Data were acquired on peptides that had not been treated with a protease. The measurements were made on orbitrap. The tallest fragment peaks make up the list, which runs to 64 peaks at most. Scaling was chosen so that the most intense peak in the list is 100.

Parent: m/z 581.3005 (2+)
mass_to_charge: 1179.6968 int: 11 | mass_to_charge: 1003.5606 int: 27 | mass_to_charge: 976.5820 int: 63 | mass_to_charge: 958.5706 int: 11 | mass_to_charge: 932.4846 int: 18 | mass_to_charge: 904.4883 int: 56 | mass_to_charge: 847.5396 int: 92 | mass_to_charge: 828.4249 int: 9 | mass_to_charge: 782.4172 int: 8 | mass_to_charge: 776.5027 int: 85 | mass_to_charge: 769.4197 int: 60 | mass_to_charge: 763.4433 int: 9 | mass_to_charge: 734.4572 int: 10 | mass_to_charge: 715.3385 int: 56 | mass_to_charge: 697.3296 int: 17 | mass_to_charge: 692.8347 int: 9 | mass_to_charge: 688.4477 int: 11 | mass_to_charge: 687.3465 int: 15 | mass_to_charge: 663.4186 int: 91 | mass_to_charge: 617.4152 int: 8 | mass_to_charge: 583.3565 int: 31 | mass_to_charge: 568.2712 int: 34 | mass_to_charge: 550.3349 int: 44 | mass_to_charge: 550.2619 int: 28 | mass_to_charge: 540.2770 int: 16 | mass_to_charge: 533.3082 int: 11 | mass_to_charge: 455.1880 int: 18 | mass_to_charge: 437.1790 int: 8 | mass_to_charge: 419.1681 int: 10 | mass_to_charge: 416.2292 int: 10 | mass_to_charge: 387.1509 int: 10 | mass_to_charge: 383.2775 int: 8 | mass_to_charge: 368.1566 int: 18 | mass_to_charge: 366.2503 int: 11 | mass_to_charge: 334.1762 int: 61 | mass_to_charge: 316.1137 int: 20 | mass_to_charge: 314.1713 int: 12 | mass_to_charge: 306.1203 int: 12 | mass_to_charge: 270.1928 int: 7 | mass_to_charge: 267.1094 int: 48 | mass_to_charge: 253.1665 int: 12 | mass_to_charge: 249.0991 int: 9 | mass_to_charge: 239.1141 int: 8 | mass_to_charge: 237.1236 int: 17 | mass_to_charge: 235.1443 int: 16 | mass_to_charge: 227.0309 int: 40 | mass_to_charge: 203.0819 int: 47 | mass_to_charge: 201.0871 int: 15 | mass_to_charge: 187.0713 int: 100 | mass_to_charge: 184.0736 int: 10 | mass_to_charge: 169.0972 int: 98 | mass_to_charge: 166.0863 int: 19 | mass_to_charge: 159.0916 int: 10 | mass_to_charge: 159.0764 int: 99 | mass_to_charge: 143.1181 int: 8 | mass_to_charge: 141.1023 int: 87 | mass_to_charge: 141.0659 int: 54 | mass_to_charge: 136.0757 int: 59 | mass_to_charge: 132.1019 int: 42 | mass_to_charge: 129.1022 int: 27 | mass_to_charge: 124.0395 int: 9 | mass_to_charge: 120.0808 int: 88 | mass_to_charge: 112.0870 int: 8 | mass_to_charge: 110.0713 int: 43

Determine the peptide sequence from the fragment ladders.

Precursor at m/z 581.3005 and 2+, hence neutral mass 1160.586 Da.

y ions read from the C-terminal end; the starting point is water plus a proton (19.018):
y1 166.0863: +147.0685 = F
y2 237.1236: +71.0373 = A
y3 334.1762: +97.0526 = P
Gap from the last y ion to MH+: 827.42 = an open gap

We read the b series from the N-terminus, starting from a proton (1.007):
b2 267.1094: +266.1021 = tentatively E + H, order unknown
b3 368.1566: +101.0472 = T
b4 455.1880: +87.0314 = S
b5 568.2712: +113.0832 = L/I
b6 715.3385: +147.0673 = F
b7 828.4249: +113.0864 = L/I
From the last b ion to the whole peptide (MH+, less water): 315.16 = an open gap

What the steps support is <gap 266.1021>TSLFLPAF; they leave the rest open. Read L as L or I.

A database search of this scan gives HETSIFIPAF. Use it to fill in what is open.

HE accounts for the 266.1021 gap (calc. 266.102).
The whole peptide comes to 1160.587 Da, against 1160.586 measured.

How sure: very strong
Assignments: y1 +F (166.0863); y2 +A (237.1236); y3 +P (334.1762); b2 +HE (267.1094); b3 +T (368.1566); b4 +S (455.1880); b5 +I (568.2712); b6 +F (715.3385); b7 +I (828.4249); b2-H2O (249.0991); b4-H2O (437.1790); b5-H2O (550.2619); b6-H2O (697.3296); a2 (239.1141); a5 (540.2770); a6 (687.3465); immonium H (110.0713); immonium F (120.0808)
Looks chimeric with: GEEALLRYVL [z=2] - y1 (132.1019); b2 (187.0713); b3 (316.1137); b4 (387.1509); y4 (550.3349); y5 (663.4186); b7 (769.4197); y6 (776.5027); y7 (847.5396); b8 (932.4846); y8 (976.5820)